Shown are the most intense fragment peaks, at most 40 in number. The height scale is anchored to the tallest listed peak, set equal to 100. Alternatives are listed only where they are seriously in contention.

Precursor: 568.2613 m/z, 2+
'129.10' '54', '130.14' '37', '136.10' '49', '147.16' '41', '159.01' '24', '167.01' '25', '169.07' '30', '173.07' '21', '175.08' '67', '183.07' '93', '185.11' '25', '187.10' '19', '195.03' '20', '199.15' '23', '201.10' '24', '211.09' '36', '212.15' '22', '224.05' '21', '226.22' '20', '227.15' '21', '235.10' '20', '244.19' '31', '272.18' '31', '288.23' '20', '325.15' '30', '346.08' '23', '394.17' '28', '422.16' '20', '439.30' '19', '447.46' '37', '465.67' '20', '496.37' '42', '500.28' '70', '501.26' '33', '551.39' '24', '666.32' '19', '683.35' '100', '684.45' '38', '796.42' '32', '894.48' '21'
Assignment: GSPLNS[Phospho]PLDR
Certainty: 99%
Chemical formula: C44H75N14O19P
Backbone bonds with an ion: 4 of 9
Order not fixed by the main ion series: G1-S2, L4-S6, P7-D9
Fragment ions:
175.08  y1
500.28  y4
894.48  y7
496.37  y8 2+
683.35  y6-H3PO4
796.42  y7-H3PO4
224.05  b3-H2O
447.46  y8-H3PO4 2+ or y7 2+
684.45  y6-H3PO4 isotope

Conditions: The biological source of the sample is Mus musculus. Data were collected on Orbitrap Fusion Lumos. Fragment m/z values are accurate only to about 0.5.